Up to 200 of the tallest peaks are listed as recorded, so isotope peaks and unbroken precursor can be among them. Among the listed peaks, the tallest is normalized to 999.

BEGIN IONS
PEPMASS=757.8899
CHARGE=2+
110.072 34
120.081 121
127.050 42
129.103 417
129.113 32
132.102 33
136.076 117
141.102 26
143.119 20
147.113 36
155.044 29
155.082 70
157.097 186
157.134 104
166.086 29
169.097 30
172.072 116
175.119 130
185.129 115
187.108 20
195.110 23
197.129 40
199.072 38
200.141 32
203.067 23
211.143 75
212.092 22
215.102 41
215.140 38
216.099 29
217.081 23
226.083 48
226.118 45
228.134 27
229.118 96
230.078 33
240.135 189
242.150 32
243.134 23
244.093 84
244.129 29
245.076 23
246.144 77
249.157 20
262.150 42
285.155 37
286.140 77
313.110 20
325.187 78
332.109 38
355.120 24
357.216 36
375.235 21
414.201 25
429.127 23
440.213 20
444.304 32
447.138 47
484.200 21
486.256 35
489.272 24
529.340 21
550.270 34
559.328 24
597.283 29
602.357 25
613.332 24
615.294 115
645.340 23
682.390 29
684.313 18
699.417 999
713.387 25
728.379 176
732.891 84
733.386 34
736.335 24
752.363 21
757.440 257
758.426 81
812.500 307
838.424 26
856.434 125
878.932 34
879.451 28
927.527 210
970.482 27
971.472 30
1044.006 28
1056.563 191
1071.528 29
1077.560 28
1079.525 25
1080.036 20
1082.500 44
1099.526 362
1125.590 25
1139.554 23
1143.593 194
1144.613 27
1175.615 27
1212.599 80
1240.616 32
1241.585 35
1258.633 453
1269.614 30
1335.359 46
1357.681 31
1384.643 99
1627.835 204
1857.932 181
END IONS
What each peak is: y1 +I = 132.10, y2 +N = 246.14, b2 +KD = 244.13, b3 +L = 357.22, b4 +E = 486.26, b5 +E = 615.29, b6 +L = 728.38, b7 +Q = 856.43, b8 +N = 970.48, b9 +E = 1099.53, b9^2+ = 550.27, b10 +I = 1212.60, b11 +G = 1269.61, y2-H2O = 228.13, y2-NH3 = 229.12, y3-H2O = 285.16, y3-NH3 = 286.14, b2-H2O = 226.12, b5-H2O = 597.28, b7-H2O = 838.42, b9-NH3 = 1082.50, a9 = 1071.53
Hits:
* KDLEELQNEIGNI - confident
Modified residues: none; Precursor error: +1.9 ppm; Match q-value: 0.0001; Protein: Tropomyosin (BJF96_g1428, A0A2J8D5W4); Protein's organism: Verticillium dahliae; Observed mass: 1513.765 Da; Stretches of unproven order: K1-D2

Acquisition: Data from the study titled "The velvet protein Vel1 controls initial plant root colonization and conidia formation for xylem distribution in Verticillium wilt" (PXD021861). Derived from Verticillium dahliae JR2. The digestion used trypsin. Instrument for these spectra: Q Exactive HF. The peak lists were processed by MaxQuant, which moves fragments of known charge to their 1+ m/z.